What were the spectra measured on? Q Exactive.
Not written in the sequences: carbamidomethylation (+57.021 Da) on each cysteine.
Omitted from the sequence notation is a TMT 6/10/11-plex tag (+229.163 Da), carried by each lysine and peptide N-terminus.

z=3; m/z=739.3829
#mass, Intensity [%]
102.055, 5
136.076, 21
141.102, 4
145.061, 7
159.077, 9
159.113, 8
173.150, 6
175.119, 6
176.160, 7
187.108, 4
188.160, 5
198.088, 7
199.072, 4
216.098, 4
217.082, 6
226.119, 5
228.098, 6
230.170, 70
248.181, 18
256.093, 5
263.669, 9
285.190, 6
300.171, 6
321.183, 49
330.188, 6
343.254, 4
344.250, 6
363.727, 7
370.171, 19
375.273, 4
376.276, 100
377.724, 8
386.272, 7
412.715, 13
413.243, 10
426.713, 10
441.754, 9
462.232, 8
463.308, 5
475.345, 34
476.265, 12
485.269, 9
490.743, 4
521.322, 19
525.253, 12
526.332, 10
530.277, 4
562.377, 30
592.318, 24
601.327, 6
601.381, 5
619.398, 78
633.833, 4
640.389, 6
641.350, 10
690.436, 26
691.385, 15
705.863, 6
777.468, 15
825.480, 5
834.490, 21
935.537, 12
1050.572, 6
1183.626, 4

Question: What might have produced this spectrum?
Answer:
- RAS(ph)DLAGSVDTGSAGSVK, 0.99

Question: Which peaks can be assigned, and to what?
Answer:
145.06 → internal GS
159.08 → internal TG
159.11 → internal SV-CO
187.11 → internal SV
198.09 → internal AGS-H2O
199.07 → internal DT-H2O
216.10 → internal AGS
217.08 → internal DT
230.17 → cleaved tag
263.67 → b3-H3PO4++
321.18 → b4-H3PO4++
370.17 → b4++
376.28 → y1+
377.72 → b5-H3PO4++
386.27 → b1+
413.24 → b6-H3PO4++
426.71 → b5++
441.75 → b7-H3PO4++
462.23 → b6++
475.35 → y2+
485.27 → b8-H3PO4++
490.74 → b7++
525.25 → b8-H2O++
526.33 → b3-H3PO4+
562.38 → y3+
592.32 → b10-H3PO4++
601.38 → y4-H2O+
619.40 → y4+
690.44 → y5+
777.47 → y6+
825.48 → b6-H3PO4+
834.49 → y7+
935.54 → y8+
1050.57 → y9+
1183.63 → b10-H3PO4+

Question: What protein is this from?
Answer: Caskin-1 (CASKIN1, Q8WXD9), residues 985 to 1002.

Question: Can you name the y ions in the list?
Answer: y1, y2, y3, y4, y5, y6, y7, y8 and y9.